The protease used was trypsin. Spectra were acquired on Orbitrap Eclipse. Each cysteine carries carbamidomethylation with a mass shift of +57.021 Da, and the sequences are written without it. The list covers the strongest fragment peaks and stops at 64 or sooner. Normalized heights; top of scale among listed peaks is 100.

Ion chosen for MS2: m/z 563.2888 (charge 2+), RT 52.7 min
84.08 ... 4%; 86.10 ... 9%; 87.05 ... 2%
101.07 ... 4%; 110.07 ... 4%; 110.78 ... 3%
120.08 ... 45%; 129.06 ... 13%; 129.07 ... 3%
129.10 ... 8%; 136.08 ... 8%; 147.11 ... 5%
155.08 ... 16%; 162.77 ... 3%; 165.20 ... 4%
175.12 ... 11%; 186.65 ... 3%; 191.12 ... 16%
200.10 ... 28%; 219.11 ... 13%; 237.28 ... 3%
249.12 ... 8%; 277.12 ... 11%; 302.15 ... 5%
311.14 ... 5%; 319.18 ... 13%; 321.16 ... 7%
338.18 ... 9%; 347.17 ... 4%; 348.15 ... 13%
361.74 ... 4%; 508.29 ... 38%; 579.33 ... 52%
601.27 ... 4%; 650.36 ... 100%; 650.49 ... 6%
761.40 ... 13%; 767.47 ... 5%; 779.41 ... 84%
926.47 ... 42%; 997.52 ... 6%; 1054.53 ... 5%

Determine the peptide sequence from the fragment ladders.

Given a precursor m/z of 563.2888 and a charge of 2+, the neutral mass equals 1124.563 Da.

From a start of water plus a proton (19.018), the y ions read from the C-terminal end:
y1 175.12: +156.10 = R
y2 338.18: +163.06 = Y
y4 508.29: +170.11 = tentatively A + V, or G + L/I, order unknown
y5 579.33: +71.04 = A
y6 650.36: +71.03 = A
y7 779.41: +129.05 = E
y8 926.47: +147.06 = F
y? 1054.53: +128.06 = tentatively Q, or A + G, order unknown
The whole peptide (MH+) lies 71.04 above the last y ion, matching A

b ladder from the N-terminus, baseline proton = 1.007:
b? 129.06: +128.05 = tentatively Q, or A + G, order unknown
b? 200.10: +71.04 = A
b? 347.17: +147.07 = F

The complement of y 1054.53 lies 57.01 from b 129.06: G

Together the steps give AGAFEAA[170.11 Da]YR, with each open stretch written as its mass.

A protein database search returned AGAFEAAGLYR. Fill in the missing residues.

The gap of 170.11 is GL, calculated 170.106.
Whole peptide: calculated 1124.561 Da, measured 1124.563.

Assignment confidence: high
Peak identities:
* 86.10 = imm L/I
* 101.07 = a2
* 120.08 = imm F
* 129.06 = b2
* 136.08 = imm Y
* 175.12 = y1
* 191.12 = int(AF-CO)
* 200.10 = b3
* 219.11 = int(AF)
* 249.12 = int(FE-CO)
* 277.12 = int(FE)
* 319.18 = a4
* 321.16 = y2-NH3
* 338.18 = y2
* 347.17 = b4
* 348.15 = int(AFE)
* 508.29 = y4
* 579.33 = y5
* 650.36 = y6
* 761.40 = y7-H2O
* 779.41 = y7
* 926.47 = y8
* 1054.53 = y10